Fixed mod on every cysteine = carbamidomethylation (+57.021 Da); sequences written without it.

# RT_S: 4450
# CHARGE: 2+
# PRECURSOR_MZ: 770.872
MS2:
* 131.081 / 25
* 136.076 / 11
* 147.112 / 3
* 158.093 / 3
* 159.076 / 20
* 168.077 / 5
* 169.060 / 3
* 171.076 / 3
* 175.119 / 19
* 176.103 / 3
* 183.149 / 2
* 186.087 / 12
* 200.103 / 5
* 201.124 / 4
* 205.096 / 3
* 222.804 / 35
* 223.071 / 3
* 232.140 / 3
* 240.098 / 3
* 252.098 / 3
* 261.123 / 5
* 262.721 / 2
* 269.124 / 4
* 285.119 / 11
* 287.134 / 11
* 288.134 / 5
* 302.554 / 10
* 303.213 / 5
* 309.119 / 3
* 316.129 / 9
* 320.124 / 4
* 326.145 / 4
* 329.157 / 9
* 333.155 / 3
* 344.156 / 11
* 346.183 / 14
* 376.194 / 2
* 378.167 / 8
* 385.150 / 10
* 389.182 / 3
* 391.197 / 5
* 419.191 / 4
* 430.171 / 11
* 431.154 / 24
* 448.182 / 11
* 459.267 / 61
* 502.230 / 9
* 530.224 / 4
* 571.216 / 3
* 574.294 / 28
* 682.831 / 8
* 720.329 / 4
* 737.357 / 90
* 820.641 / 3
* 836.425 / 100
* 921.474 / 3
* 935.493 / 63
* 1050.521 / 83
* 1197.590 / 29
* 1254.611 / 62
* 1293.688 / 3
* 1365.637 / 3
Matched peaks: 175.12 (y1) | 232.14 (y2) | 346.18 (y3) | 459.27 (y4) | 574.29 (y5) | 737.36 (y6) | 836.43 (y7) | 935.49 (y8) | 1050.52 (y9) | 1197.59 (y10) | 1254.61 (y11) | 159.08 (b2) | 287.13 (b3) | 344.16 (b4) | 158.09 (y1-NH3) | 329.16 (y3-NH3) | 720.33 (y6-NH3) | 1365.64 (y12-NH3) | 682.83 (y12-H2O 2+) | 269.12 (b3-H2O) | 326.15 (b4-H2O) | 131.08 (a2) | 186.09 (int. QG) | 200.10 (int. AQ) | 205.10 (int. GF) | 320.12 (int. GFD) | 333.16 (int. QGF) | 378.17 (int. VYD) | 419.19 (int. GFDV) | 448.18 (int. QGFD) | 136.08 (imm(Y))
Putative IDs:
1. SAQGFDVVYDINGR	almost certain, 99%
Modifications: none; Bond coverage: 12 of 13; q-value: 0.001; Neutral mass: 1539.729 Da; Stretches of unproven order: S1-A2

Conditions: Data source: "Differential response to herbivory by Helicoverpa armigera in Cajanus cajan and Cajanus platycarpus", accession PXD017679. The sample comes from Cajanus cajan. Conditions of this sample: material: leaf. Digestion of the proteins employed trypsin. MS used: Q Exactive HF.